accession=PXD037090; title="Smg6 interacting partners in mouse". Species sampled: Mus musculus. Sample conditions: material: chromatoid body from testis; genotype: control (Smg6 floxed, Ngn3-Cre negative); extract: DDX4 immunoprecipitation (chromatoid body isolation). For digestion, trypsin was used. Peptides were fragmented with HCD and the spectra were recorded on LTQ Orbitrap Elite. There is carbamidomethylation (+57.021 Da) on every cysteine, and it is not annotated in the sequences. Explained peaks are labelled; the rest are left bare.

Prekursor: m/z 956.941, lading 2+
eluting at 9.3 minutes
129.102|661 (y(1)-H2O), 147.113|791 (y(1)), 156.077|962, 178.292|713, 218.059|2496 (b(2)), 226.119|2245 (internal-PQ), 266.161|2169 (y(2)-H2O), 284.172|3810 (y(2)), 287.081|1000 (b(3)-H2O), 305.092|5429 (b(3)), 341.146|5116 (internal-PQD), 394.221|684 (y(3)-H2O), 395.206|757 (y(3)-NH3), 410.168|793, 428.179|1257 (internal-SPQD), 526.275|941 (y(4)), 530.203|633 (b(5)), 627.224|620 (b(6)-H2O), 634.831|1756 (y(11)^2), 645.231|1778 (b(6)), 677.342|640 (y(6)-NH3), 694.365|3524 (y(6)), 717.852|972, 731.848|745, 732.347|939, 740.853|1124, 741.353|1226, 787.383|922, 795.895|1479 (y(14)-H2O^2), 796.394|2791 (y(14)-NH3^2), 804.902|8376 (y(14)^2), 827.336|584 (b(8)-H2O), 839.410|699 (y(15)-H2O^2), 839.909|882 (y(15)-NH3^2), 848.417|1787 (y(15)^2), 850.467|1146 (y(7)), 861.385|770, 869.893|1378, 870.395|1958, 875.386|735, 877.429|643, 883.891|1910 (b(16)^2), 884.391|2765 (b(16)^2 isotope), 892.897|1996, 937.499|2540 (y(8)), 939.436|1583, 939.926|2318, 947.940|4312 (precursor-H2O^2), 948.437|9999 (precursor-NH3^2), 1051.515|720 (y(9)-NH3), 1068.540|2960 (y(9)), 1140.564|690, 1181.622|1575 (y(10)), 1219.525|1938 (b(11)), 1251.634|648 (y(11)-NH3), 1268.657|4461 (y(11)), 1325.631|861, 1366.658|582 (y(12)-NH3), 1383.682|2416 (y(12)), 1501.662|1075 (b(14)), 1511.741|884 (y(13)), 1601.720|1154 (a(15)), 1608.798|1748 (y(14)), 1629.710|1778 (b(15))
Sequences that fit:
#1 CGSPQDSLMSRPANQHK (0.99)
Backbone bonds with an ion: 14 of 16; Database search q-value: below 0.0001; Observed mass: 1911.867 Da